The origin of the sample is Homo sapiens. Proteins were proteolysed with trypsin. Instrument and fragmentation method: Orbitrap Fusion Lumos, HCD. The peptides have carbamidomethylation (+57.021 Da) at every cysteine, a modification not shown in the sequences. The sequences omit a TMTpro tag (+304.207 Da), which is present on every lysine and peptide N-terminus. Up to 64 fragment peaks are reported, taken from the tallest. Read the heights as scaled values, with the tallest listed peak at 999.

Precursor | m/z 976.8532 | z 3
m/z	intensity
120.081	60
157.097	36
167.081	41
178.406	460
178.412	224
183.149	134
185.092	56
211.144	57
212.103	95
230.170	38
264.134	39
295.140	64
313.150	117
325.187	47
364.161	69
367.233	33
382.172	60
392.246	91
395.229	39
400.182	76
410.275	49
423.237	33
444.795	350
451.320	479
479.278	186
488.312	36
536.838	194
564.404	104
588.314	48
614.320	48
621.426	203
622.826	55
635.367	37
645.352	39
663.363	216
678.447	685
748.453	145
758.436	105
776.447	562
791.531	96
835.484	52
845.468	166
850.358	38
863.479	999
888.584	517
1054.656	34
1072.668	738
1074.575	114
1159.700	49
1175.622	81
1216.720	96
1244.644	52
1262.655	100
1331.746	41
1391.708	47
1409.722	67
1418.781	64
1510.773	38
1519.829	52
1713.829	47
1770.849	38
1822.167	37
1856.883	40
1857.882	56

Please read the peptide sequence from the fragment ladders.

A neutral mass of 2927.538 Da follows from the precursor at m/z 976.8532 with charge 3+.

With water plus a proton (19.018) as the starting point, the y ladder from the C-terminus reads:
y1 451.320: +432.302 = K(+304.21)
y2 564.404: +113.084 = L/I
y3 621.426: +57.022 = G
y4 678.447: +57.021 = G
y5 791.531: +113.084 = L/I
y6 888.584: +97.053 = P
y8 1072.668: +184.084 = a gap, perhaps P + S
y9 1159.700: +87.032 = S
y10 1216.720: +57.020 = G
y11 1331.746: +115.026 = D
y12 1418.781: +87.035 = S
y13 1519.829: +101.048 = T
From the last y ion to the whole peptide (MH+): 1408.72 = unidentified residues

In the b series, reading runs from the N-terminus and begins at a proton (1.007):
b1 392.246: +391.239 = S with the terminal +304.21
b2 479.278: +87.032 = S
b4 663.363: +184.085 = a gap, perhaps P + S
b5 776.447: +113.084 = L/I
b6 863.479: +87.032 = S
b8 1074.575: +211.096 = a gap, perhaps N + P
b9 1175.622: +101.047 = T
b10 1262.655: +87.033 = S
b11 1409.722: +147.067 = F
b12 1510.773: +101.051 = T
b 1856.883: +346.110 = a gap, perhaps C(+57.02) + W

The steps fix SS<184.085>LS<211.096>TSFTSDGS<184.084>PLGGLK, where a mass stands for residues that they leave open. Leu and Ile weigh the same, so both are written L.

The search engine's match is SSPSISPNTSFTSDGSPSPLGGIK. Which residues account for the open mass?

Gap 184.085 -> PS (184.085)
Gap 211.096 -> PN (211.096)
Gap 184.084 -> PS (184.085)
Peptide mass: 2927.537 Da (calculated).

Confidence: 99%
Marked peaks:
- 451.320: y1
- 564.404: y2
- 621.426: y3
- 678.447: y4
- 791.531: y5
- 888.584: y6
- 444.795: y6(2+)
- 488.312: y7(2+)
- 1072.668: y8
- 536.838: y8(2+)
- 1159.700: y9
- 1216.720: y10
- 1331.746: y11
- 1418.781: y12
- 1519.829: y13
- 392.246: b1
- 479.278: b2
- 663.363: b4
- 776.447: b5
- 863.479: b6
- 1074.575: b8
- 1175.622: b9
- 1262.655: b10
- 1409.722: b11
- 1510.773: b12
- 1856.883: b16
- 1054.656: y8-H2O
- 645.352: b4-H2O
- 758.436: b5-H2O
- 845.468: b6-H2O
- 1244.644: b10-H2O
- 1391.708: b11-H2O
- 635.367: a4
- 748.453: a5
- 835.484: a6
- 157.097: int(SP-CO)
- 167.081: int(SP-H2O)
- 183.149: int(PL-CO)
- 185.092: int(SP)
- 211.144: int(PL)
- 212.103: int(PN)
- 295.140: int(PNT-H2O)
- 313.150: int(PNT)
- 325.187: int(PLGG)
- 395.229: int(PSPL)
- 400.182: int(SPNT)
- 120.081: F immonium
- 1857.882: b16 iso1